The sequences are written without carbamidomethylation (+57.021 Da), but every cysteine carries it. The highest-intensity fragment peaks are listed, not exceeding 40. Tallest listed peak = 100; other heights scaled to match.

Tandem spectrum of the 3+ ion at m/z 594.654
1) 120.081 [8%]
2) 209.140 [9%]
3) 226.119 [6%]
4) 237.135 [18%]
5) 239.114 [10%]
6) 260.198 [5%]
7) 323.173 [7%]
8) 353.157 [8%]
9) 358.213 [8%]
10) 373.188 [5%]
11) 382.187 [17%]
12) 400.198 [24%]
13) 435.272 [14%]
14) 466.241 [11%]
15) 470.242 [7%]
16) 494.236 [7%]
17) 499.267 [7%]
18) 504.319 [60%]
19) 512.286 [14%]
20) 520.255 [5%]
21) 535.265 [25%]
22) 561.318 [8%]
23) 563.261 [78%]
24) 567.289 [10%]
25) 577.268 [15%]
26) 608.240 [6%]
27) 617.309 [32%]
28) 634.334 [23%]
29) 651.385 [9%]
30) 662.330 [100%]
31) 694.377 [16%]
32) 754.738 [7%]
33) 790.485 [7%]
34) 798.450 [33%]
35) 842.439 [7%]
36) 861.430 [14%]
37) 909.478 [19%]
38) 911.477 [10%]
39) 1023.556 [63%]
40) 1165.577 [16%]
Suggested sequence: HVYYVPPQFFPFLK - 99%
Formula: C93H124N18O18; Theoretical neutral mass: 1780.9341 Da; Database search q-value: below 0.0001; Protein: Putative transmembrane protein (BN1205_025590, B6KJ93); Organism: Toxoplasma gondii; Precursor neutral mass: 1780.940 Da; Order not fixed by the main ion series: H1-V2, P7-Q8, P11-F12, L13-K14
Ion assignments: immonium F (120.081); a2 (209.140); internal-PQ (226.119); b2 (237.135); y2 (260.198); internal-PPQ (323.173); internal-PFL (358.213); internal-PQF (373.188); b3-H2O (382.187); b3 (400.198); internal-PPQF (470.242); y4 (504.319); y8^2+ (512.286); internal-PQFF (520.255); a4 (535.265); b4 (563.261); internal-PPQFF (617.309); a5 (634.334); y5 (651.385); b5 (662.330); y6 (798.450); y7-NH3 (909.478); y8 (1023.556)

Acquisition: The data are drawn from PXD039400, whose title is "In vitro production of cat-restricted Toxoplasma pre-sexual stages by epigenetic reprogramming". Species in the dataset: Homo sapiens and Toxoplasma gondii RH. The sample: strain: RH AP2XII-1 mAID / AP2XI-2 mAID; material: infected human foreskin fibroblast cells; genotype: AP2XII-1 and AP2XI-2 conditional double knockdown (auxin-inducible degron); treatment: indole-3-acetic acid (AP2 depletion); time: 48 h; medium: DMEM with 10% fetal bovine serum. Enzyme: trypsin. Note that the instrument was Q Exactive HF.